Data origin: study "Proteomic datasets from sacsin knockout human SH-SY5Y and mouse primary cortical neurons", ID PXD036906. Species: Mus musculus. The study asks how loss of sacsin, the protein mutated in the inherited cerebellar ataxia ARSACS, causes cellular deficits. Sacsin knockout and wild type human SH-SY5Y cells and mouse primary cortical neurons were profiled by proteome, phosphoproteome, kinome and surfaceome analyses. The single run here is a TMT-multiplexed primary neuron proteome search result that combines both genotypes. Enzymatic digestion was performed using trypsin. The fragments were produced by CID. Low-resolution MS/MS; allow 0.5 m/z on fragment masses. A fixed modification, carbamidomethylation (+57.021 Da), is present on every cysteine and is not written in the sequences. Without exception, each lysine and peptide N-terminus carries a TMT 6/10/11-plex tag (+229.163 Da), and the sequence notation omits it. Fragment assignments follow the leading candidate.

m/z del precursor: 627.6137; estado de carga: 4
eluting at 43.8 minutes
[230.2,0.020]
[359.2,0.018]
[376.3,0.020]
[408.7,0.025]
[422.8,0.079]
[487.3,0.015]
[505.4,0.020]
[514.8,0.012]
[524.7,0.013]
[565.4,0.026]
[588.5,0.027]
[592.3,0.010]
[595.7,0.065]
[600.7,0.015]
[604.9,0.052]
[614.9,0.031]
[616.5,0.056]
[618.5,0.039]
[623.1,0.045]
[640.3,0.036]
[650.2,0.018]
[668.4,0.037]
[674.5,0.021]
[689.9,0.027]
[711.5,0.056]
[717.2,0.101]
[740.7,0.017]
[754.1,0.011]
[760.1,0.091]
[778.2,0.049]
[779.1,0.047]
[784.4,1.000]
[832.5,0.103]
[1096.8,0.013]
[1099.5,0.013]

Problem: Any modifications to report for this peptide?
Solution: No, nothing to report.

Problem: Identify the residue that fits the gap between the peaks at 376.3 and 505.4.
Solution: The difference is 129.1, which corresponds to glutamate (E), residue mass 129.0.

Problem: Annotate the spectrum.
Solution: {"376.3": "y1", "422.8": "b3 2+", "505.4": "y2", "565.4": "b6 2+", "604.9": "y6 2+", "614.9": "b7 2+", "616.5": "y3-H2O", "640.3": "y7 2+", "674.5": "y12 3+", "689.9": "y8 2+", "717.2": "y13 3+", "784.4": "y10 2+", "832.5": "y11 2+"}

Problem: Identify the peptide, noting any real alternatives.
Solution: EQKPSTVACGKEEK
Certainty: confident

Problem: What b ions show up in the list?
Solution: b3, b6 and b7.